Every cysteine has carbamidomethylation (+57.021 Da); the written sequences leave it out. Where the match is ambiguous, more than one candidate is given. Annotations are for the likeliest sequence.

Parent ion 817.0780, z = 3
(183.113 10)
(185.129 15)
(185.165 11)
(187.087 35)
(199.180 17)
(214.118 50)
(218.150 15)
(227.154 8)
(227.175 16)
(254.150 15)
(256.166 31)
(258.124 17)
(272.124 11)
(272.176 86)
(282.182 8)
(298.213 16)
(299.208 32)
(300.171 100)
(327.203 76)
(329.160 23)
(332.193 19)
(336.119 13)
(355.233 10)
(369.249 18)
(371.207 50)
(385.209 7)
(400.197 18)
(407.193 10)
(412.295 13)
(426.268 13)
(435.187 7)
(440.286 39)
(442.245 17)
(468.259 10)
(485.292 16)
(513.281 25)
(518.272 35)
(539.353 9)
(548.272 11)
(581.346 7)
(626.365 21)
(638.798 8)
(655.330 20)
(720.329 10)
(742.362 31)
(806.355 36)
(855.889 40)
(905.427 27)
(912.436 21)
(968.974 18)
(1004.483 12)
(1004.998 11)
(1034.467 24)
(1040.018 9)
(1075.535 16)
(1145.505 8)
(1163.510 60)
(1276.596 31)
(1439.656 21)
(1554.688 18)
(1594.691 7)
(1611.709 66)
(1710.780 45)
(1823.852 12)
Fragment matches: b2 = 300.171; a2 = 272.176; int AAAL = 327.203; y13 = 1611.709; y9 = 1163.510; int AAA = 214.118; b3 = 371.207; y14 = 1710.780; y14^2 = 855.889; y13^2 = 806.355; y4 = 518.272; int AAL = 256.166; y10 = 1276.596; y6 = 742.362; y7 = 905.427; b5 = 513.281; y8 = 1034.467; int WAA = 329.160; y15^2 = 912.436; b6 = 626.365; y11 = 1439.656; y5 = 655.330; y3 = 332.193; int AALI = 369.249; int WAAA = 400.197; y12 = 1554.688; y16^2 = 968.974; int WA = 258.124; b4 = 442.245; int LI-28 = 199.180; int ALI = 298.213; int LI = 227.175; y19^2 = 1075.535; y2 = 218.150; int AL = 185.129; int GDY = 336.119; y15 = 1823.852; y17^2 = 1004.483; int VGD = 272.124; y11^2 = 720.329; y18^2 = 1040.018; y9-18 = 1145.505; y10^2 = 638.798; y13-17 = 1594.691; int VGDY = 435.187; int IVGD = 385.209
Assignment: IWAAALIVGDYIEEYSHWNAK
How sure: 0.99
Chemical formula: C116H165N27O32
Matched intensity: 82%
Precursor neutral mass: 2448.212 Da

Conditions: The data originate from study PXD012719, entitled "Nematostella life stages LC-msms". Organism of origin: Nematostella vectensis. Digest: trypsin. Instrument = Q Exactive; fragmentation = HCD.